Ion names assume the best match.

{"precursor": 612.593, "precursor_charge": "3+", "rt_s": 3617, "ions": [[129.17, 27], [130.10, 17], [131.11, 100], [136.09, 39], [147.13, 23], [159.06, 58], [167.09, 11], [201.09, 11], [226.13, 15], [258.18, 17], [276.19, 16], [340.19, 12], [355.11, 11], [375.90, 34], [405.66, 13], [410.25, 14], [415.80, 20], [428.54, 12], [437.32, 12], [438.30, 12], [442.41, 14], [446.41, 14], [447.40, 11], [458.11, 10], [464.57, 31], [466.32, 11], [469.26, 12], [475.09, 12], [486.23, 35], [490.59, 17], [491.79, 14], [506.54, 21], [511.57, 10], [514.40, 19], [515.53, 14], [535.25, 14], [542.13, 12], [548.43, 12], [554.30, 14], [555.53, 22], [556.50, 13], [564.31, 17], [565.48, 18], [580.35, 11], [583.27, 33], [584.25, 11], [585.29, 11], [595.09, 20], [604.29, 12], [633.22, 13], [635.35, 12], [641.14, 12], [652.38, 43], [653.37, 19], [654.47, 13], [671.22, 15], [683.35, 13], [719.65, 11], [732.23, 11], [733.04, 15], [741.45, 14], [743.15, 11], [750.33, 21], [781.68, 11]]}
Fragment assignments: 147.13 y(1) +K, 276.19 y(2) +E, 486.23 y(4) +PL, 750.33 y(6) +PS(ph), 375.90 y(6)²⁺, 159.06 b(2) +SA, 475.09 b(5) +SDN, 258.18 y(2)-H2O, 469.26 y(4)-NH3, 652.38 y(6)-H3PO4, 458.11 b(5)-NH3, 585.29 b(6)-H2O, 131.11 a(2), 583.27 b(11)-H2O²⁺ or y(15)³⁺
Proposed peptide: SASDNKTS(ph)TNPS(ph)PLEK
Confidence: toss-up
Competing matches: SASDNKT(ph)STNPS(ph)PLEK - long shot; SASDNKTST(ph)NPS(ph)PLEK - long shot; SAS(ph)DNKTSTNPS(ph)PLEK - long shot
From protein: Altered inheritance of mitochondria protein 21 (AIM21, P40563)
Position in protein: 138-153

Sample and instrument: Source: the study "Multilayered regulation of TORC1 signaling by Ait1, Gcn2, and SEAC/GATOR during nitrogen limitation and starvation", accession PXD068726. The sample material stems from Saccharomyces cerevisiae. Cleaved with trypsin. MS instrument: Orbitrap Fusion Lumos. Expect fragment mass errors of up to 0.5 m/z.